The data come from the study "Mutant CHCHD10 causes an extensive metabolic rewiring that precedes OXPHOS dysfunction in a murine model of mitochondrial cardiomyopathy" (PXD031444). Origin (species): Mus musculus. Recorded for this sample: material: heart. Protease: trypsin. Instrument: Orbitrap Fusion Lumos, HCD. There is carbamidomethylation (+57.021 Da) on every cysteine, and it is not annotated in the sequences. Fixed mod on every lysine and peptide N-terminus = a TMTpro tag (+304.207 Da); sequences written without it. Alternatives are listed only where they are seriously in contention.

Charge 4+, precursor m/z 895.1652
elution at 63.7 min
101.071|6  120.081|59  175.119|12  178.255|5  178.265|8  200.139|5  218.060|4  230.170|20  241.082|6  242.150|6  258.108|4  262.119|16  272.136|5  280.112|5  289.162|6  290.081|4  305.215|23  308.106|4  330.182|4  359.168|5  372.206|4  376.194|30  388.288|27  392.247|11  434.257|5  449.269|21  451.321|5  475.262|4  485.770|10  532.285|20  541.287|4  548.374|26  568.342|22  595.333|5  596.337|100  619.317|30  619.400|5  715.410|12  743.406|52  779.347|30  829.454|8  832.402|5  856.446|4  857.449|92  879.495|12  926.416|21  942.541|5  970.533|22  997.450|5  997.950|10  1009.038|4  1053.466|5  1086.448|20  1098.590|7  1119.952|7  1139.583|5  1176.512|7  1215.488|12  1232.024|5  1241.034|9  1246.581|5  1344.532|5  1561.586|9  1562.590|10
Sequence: SGFFNLQEDNQKGCEECFCSGVSNR
Probability correct: 0.99
Modified residues: only the fixed ones
Elemental formula: C137[13C]14H231N39[15N]4O51S3
Monoisotopic mass: 3576.6317 Da
Precursor error: -0.0 ppm
Intensity explained: 79%
Backbone bonds with an ion: 20 of 24
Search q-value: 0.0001
Residues the ladder does not order: E8-Q11, G13-C14
Assignments: b3 at 596.337; b5 at 857.449; F immonium at 120.081; b4 at 743.406; y6 at 619.317; y3 at 376.194; y7 at 779.347; intact tag at 305.215; b6 at 970.533; a3 at 568.342; y8 at 926.416; b2 at 449.269; y9 at 1086.448; y5 at 532.285; int FN at 262.119; y1 at 175.119; a4 at 715.410; y10 at 1215.488; b1 at 392.247; y14^2 isotope at 997.950; y13 isotope at 1562.590; y13 at 1561.586; a5 at 829.454; b7 at 1098.590; y2 at 289.162; Q immonium at 101.071; int LQ at 242.150; y14^2 at 997.450; a6 at 942.541; y11 at 1344.532; y18-NH3^2 at 1232.024; y2-NH3 at 272.136; int CF-CO at 280.112; y3-NH3 at 359.168; int CE at 290.081; y4 at 475.262; b12^2 at 1009.038; int QE at 258.108; int GC at 218.060; int CF at 308.106